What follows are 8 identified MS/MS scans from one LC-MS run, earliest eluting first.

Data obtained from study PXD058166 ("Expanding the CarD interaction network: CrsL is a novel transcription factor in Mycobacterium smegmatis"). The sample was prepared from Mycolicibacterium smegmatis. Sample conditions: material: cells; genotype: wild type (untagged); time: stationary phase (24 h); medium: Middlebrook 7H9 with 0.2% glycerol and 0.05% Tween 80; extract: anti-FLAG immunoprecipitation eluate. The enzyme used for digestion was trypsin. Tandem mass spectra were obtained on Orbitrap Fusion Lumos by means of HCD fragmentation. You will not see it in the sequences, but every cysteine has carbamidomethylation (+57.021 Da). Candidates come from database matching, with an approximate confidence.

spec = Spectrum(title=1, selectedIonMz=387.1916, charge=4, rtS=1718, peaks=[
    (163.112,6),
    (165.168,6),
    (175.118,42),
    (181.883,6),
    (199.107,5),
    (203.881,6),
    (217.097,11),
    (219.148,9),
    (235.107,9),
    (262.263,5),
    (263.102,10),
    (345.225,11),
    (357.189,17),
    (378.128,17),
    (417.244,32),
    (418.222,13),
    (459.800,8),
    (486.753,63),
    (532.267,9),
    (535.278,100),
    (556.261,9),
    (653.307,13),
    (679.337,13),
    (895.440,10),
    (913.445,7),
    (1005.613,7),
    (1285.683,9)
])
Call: VFDDPHRFDIER
Est. probability: 99%
Backbone bonds with an ion: 7 of 11
Observed mass: 1544.737 Da
Order taken from the database: V1-D4, I10-E11
Assigned peaks:
m/z 175.118: y(1)
m/z 219.148: a(2)
m/z 235.107: int(FD-CO)
m/z 263.102: int(FD)
m/z 357.189: y(8)+++
m/z 378.128: int(FDD)
m/z 417.244: y(3)
m/z 418.222: y(6)++
m/z 486.753: y(7)++
m/z 532.267: y(4)
m/z 535.278: y(8)++
m/z 556.261: int(HRFD)
m/z 679.337: y(5)

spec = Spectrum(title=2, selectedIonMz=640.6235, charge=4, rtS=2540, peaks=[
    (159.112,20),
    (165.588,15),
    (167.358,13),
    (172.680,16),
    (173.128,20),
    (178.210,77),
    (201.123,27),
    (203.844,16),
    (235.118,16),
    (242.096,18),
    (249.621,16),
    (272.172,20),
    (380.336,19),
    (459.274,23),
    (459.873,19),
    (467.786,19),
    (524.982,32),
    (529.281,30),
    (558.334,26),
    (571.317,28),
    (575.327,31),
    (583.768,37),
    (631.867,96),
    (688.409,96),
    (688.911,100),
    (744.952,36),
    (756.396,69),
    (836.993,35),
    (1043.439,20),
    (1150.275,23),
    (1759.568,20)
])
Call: VRVRPGAAPSSAILLTTLANPTTPR
Est. probability: 90%
Backbone bonds with an ion: 7 of 24
Observed mass: 2558.465 Da
Order taken from the database: V1-A12, T16-L18, A19-N20, P21-T23, P24-R25
Assigned peaks:
m/z 272.172: y(2)
m/z 459.274: b(14)+++
m/z 571.317: y(5)
m/z 575.327: b(12)++
m/z 631.867: b(13)++
m/z 688.409: b(14)++
m/z 688.911: b(14)++ isotope
m/z 744.952: b(15)++
m/z 756.396: y(7)
m/z 836.993: b(17)-H2O++

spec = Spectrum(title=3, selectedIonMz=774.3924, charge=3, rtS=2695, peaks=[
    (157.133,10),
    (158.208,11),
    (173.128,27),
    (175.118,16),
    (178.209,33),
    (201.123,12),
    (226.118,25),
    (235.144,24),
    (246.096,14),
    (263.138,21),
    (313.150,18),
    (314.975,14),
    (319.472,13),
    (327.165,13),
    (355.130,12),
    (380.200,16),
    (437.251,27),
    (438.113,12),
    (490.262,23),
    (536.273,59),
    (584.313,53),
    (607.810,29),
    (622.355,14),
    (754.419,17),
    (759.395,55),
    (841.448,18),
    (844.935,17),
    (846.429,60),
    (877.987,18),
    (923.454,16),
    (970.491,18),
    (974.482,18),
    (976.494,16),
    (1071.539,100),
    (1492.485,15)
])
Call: IASSVAEATATFTPQSPTASIDR
Est. probability: 90%
Backbone bonds with an ion: 6 of 22
Observed mass: 2320.155 Da
Order taken from the database: I1-T13, P17-A19, S20-D22
Assigned peaks:
m/z 157.133: a(2)
m/z 173.128: int(SI-CO)
m/z 175.118: y(1)
m/z 201.123: int(SI)
m/z 226.118: int(PQ)
m/z 313.150: int(PQS)
m/z 327.165: int(TPQ)
m/z 380.200: y(7)++
m/z 490.262: y(4)
m/z 536.273: y(10)++
m/z 759.395: y(7)
m/z 846.429: y(8)
m/z 923.454: y(18)-H2O++
m/z 974.482: y(9)
m/z 1071.539: y(10)

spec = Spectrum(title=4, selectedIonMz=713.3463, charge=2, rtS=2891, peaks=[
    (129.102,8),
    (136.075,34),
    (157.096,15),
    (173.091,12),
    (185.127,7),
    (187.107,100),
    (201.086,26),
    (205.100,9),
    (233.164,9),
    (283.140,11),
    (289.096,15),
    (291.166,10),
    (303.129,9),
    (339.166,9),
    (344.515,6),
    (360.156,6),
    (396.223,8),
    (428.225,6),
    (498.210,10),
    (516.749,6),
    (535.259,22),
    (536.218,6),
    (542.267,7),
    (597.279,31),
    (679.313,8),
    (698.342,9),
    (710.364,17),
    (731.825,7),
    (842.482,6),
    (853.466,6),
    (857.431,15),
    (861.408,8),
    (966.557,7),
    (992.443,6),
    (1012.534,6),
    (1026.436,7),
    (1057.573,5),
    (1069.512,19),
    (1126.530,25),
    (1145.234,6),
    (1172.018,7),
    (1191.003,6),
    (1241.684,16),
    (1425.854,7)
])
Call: EAVGPDFIVCYR
Est. probability: 99%
Backbone bonds with an ion: 7 of 11
Observed mass: 1424.678 Da
Order taken from the database: E1-A2, P5-D6, C10-R12
Assigned peaks:
m/z 136.075: imm Y
m/z 173.091: a(2)
m/z 201.086: b(2)
m/z 339.166: b(4)-H2O
m/z 360.156: int(PDF)
m/z 498.210: y(3)
m/z 535.259: y(8)++
m/z 597.279: y(4)
m/z 710.364: y(5)
m/z 857.431: y(6)
m/z 1069.512: y(8)
m/z 1126.530: y(9)

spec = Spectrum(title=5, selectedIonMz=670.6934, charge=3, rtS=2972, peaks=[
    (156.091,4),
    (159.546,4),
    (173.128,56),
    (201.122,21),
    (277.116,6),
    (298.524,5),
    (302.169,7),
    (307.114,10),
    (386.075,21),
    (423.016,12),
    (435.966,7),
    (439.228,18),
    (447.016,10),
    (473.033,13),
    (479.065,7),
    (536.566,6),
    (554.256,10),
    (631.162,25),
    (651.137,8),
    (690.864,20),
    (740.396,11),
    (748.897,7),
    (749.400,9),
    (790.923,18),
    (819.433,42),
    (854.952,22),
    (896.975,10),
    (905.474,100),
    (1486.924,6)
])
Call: TVTAGTVVVPFRIDDYTR
Est. probability: 90%
Backbone bonds with an ion: 8 of 17
Observed mass: 2009.058 Da
Order taken from the database: T1-V2, V8-D14, Y16-R18
Assigned peaks:
m/z 173.128: a(2)
m/z 201.122: b(2)
m/z 302.169: b(3)
m/z 439.228: y(3)
m/z 554.256: y(4)
m/z 690.864: y(11)++
m/z 740.396: y(12)++
m/z 790.923: y(13)++
m/z 819.433: y(14)++
m/z 854.952: y(15)++
m/z 905.474: y(16)++

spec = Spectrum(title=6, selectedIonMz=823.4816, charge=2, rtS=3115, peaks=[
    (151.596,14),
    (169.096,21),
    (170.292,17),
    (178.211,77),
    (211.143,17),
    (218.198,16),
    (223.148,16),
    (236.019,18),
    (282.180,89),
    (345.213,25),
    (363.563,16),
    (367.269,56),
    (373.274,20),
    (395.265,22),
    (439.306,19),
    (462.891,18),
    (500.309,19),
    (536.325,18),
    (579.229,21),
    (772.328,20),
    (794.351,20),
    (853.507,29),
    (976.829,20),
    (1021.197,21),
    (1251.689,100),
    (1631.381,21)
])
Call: LPALPDSVGPALVAPTK
Est. probability: 90%
Backbone bonds with an ion: 5 of 16
Observed mass: 1644.949 Da
Order taken from the database: L1-P2, P5-V8, G9-A14, P15-K17
Assigned peaks:
m/z 211.143: b(2)
m/z 282.180: b(3)
m/z 345.213: y(3)
m/z 367.269: a(4)
m/z 395.265: b(4)
m/z 853.507: y(9)
m/z 1251.689: y(13)

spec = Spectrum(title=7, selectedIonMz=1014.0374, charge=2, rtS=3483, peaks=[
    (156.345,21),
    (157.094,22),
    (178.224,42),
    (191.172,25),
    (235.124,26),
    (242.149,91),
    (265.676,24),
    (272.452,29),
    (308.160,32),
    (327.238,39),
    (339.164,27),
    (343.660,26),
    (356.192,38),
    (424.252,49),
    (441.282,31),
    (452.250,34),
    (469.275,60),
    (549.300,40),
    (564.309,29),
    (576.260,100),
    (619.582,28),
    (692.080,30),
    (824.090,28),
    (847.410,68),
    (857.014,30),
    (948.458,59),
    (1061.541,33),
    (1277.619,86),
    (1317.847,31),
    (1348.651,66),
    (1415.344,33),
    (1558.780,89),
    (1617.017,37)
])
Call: LAGLNPLASELTGTIGEDQK
Est. probability: 90%
Backbone bonds with an ion: 8 of 19
Observed mass: 2026.060 Da
Order taken from the database: L1-G3, L4-N5, P6-L7, S9-E10, G13-I15, G16-K20
Assigned peaks:
m/z 242.149: b(3)
m/z 356.192: int(AGLN)
m/z 441.282: a(5)
m/z 452.250: b(5)-NH3
m/z 469.275: b(5)
m/z 549.300: b(6)-NH3
m/z 576.260: y(5)
m/z 847.410: y(8)
m/z 948.458: y(9)
m/z 1061.541: y(10)
m/z 1277.619: y(12)
m/z 1348.651: y(13)
m/z 1558.780: y(15)

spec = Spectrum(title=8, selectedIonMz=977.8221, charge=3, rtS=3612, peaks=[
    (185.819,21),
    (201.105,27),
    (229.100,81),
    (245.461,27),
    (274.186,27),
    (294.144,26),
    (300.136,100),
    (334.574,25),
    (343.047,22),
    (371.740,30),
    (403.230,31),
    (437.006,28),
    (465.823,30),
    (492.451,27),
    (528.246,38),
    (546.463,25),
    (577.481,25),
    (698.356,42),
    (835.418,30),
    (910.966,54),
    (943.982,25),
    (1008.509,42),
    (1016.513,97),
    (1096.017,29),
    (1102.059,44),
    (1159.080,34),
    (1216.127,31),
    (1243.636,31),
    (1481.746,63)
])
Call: AMPMAIDAVPNPEIHNGLAVQMIDEVR
Est. probability: 90%
Backbone bonds with an ion: 7 of 26
Observed mass: 2930.444 Da
Order taken from the database: A1-P3, M4-I6, D7-V9, P10-N11, P12-I14, H15-D24, V26-R27
Assigned peaks:
m/z 274.186: y(2)
m/z 300.136: b(3)
m/z 403.230: y(3)
m/z 528.246: int(PMAID)
m/z 910.966: y(16)++
m/z 1016.513: y(18)++
m/z 1159.080: y(21)++
m/z 1481.746: y(13)